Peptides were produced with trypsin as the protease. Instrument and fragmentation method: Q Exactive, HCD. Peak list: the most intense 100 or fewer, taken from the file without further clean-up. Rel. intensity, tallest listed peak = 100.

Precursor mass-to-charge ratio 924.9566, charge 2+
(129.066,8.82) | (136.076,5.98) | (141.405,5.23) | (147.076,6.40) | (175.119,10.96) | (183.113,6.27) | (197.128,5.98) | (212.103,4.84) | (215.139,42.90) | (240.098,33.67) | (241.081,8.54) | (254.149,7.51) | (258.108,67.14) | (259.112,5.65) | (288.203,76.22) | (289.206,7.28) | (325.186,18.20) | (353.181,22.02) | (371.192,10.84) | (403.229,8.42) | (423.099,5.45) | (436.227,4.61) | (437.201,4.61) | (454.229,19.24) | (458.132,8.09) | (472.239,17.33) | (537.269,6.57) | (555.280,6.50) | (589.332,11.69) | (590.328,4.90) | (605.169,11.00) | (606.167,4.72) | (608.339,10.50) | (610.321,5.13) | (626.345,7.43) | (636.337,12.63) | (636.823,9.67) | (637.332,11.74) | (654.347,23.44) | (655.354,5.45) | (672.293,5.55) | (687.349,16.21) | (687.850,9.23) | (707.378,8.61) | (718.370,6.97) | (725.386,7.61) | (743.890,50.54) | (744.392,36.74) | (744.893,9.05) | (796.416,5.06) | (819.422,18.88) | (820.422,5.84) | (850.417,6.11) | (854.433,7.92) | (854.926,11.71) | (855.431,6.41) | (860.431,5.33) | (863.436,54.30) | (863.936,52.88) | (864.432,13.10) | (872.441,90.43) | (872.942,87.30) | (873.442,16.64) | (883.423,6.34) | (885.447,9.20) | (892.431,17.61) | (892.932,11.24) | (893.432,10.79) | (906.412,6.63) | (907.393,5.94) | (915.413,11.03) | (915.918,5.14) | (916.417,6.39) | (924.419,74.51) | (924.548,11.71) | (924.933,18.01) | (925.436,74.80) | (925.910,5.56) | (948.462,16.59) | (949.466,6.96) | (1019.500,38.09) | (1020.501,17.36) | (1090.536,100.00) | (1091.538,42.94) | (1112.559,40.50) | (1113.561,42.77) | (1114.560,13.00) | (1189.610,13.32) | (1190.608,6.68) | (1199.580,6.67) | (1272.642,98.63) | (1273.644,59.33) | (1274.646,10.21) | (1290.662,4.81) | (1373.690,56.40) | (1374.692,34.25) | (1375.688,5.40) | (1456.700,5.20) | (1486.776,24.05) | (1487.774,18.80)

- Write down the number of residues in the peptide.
  16 amino acid residues.

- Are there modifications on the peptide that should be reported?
  Reportable modification: yes; carbamidomethylation on M4.

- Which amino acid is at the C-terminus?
  Arginine, i.e. R.

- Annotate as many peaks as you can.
  1090.54: y10, 1272.64: y12-H2O, 288.20: y2, 258.11: b2, 1273.64: y12-H2O 13C, 1091.54: y10 13C, 1019.50: y9, 240.10: b2-H2O, 353.18: b3-H2O, 819.42: y7, 1020.50: y9 13C, 948.46: y8, 1189.61: y11, 589.33: y5, 175.12: y1, 371.19: b3, 1274.65: y12-H2O 13C2, 636.82: y12-H2O²⁺, 241.08: b2-NH3, 403.23: y3, 289.21: y2 13C, 718.37: y6, 949.47: y8 13C, 1190.61: y11 13C, 820.42: y7 13C, 259.11: b2 13C, 860.43: y15²⁺, 1290.66: y12

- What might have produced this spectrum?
  EQIM(cam)TVAAETESVDIR
Assignment confidence: good

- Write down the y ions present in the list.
  y1, y2, y3, y5, y6, y7, y8, y9, y10, y11, y12 and y15.

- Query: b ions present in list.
  b2 and b3.